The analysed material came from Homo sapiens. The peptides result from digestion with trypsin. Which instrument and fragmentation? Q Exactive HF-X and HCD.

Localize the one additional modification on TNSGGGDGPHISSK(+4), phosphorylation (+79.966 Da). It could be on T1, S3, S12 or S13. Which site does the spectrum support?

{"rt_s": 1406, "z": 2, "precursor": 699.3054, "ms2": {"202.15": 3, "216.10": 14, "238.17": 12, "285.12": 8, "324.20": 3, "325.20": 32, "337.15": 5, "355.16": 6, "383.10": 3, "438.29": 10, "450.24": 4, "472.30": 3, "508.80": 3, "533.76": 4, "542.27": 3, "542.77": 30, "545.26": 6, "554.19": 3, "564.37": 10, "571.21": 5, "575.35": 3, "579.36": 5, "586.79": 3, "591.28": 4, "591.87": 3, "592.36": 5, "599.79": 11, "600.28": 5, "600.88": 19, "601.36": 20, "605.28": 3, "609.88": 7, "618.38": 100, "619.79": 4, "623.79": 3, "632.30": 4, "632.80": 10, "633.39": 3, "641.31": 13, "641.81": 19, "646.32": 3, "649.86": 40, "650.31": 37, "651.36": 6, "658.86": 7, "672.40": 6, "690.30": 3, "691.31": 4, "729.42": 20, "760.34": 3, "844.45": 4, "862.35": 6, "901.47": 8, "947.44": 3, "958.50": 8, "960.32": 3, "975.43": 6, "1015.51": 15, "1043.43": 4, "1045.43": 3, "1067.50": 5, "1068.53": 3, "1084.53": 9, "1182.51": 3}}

The peptide is TNS(ph)GGGDGPHISSK(+4); the site is S3. Modification at S3 explains b(2) at 216.10 and y(12) at 1182.51; modification at T1 does not. The observation of y(3) at 325.20, y(7) at 729.42 and y(11) at 1015.51 is consistent with S3 and inconsistent with S12. S3 fits y(3) at 325.20, y(7) at 729.42 and y(11) at 1015.51; the alternative, S13, fails to.

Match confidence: confident
Assignments: {"b(2)": 216.10, "y(2)": 238.17, "b(3)-H3PO4": 285.12, "y(3)": 325.20, "b(3)": 383.10, "y(4)": 438.29, "y(12)-H3PO4(2+)": 542.77, "b(7)-H3PO4": 571.21, "y(5)": 575.35, "y(13)-H3PO4(2+)": 599.79, "precursor-H3PO4(2+)": 650.31, "y(6)": 672.40, "precursor-H2O(2+)": 690.30, "y(7)": 729.42, "y(8)": 844.45, "b(10)-H3PO4": 862.35, "y(9)": 901.47, "y(10)": 958.50, "b(10)": 960.32, "b(11)-H3PO4": 975.43, "y(11)": 1015.51, "y(12)-H3PO4": 1084.53, "y(12)": 1182.51}